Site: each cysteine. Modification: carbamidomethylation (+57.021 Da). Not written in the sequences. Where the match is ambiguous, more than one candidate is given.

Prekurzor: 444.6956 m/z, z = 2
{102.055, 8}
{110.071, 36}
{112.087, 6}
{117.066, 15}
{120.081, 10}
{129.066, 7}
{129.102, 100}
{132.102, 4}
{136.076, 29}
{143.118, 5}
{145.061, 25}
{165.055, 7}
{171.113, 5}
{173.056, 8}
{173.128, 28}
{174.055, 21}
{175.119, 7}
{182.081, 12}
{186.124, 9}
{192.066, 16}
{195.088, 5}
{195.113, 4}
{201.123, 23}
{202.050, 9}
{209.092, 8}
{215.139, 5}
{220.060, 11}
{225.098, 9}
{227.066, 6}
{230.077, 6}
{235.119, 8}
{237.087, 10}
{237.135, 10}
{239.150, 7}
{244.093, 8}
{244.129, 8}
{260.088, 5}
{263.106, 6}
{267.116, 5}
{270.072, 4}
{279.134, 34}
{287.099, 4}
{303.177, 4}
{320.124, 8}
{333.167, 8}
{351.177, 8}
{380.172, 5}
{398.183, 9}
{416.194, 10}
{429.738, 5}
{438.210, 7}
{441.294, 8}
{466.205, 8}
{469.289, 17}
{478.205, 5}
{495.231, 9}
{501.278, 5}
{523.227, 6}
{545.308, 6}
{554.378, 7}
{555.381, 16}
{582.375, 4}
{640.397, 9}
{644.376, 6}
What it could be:
1. SGDNVHPY (0.70)
Neutral mass: 887.377 Da
Identified fragments: {"182.081": "y1", "279.134": "y2", "416.194": "y3", "145.061": "b2", "260.088": "b3", "398.183": "y3-H2O", "117.066": "a2", "287.099": "int GDN", "351.177": "int NVH", "466.205": "int DNVH", "110.071": "imm. H", "136.076": "imm. Y"}

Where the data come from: Taxonomy: Caenorhabditis elegans. The sample: strain: syp-4::ha(ie29); gfp::cosa-1(meIs8); genotype: HA-tagged SYP-4, GFP-tagged COSA-1; material: meiotic nuclei from germline; time: young adult (48 hours after L1); medium: peptone-enriched nematode growth medium with E. coli OP50; treatment: bait: anti-HA antibody (SYP-4::HA); extract: anti-HA immunoprecipitation, in-gel digestion. The proteins had been digested by chymotrypsin.